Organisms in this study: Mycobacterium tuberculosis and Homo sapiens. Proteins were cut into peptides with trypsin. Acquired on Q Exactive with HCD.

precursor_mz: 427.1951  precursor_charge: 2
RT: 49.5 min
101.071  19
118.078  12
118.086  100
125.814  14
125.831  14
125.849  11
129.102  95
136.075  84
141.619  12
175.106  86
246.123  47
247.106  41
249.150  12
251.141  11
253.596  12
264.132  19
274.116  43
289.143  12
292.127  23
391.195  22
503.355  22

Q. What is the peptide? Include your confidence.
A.
1) QYVQGCGV	very strong, 98%

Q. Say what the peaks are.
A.
101.071 a1+
118.086 y1+
136.075 Y immonium
175.106 y2+
264.132 a2+
274.116 b2-H2O+
292.127 b2+
391.195 b3+

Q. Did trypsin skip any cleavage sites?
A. No site was missed.

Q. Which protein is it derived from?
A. Lysozyme C (LYZ, P61626, Homo sapiens), residues 141 to 148.